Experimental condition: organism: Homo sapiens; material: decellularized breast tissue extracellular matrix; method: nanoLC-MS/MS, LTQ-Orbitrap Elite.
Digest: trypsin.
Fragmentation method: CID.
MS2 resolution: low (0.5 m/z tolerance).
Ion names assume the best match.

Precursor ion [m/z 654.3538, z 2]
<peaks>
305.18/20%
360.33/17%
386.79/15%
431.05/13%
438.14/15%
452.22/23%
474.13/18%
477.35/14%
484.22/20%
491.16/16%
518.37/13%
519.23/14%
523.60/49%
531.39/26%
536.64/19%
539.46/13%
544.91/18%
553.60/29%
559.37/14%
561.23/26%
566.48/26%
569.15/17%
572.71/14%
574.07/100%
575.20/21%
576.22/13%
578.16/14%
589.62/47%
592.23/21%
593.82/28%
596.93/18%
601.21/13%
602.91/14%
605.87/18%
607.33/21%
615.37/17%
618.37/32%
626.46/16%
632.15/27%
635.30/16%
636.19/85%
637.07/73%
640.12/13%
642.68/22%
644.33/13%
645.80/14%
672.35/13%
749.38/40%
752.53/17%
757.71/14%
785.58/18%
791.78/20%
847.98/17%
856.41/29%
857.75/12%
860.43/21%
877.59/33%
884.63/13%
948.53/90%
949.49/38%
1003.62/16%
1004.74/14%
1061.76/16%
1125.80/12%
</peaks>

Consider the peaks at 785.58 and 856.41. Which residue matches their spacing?
The spacing comes out at 70.83. That corresponds to alanine (A), residue mass 71.04.

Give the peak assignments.
305.18 = y3 | 431.05 = b4 | 452.22 = y4 | 531.39 = y10++ or a5 | 559.37 = b5 | 636.19 = y6 | 672.35 = b6 | 749.38 = y7 | 785.58 = b7 | 856.41 = b8 | 860.43 = y8-NH3 | 877.59 = y8 | 948.53 = y9 | 949.49 = y9 isotope | 1003.62 = b9 | 1061.76 = y10

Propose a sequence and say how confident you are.
MDIAQLLAFSAK (high, 99%)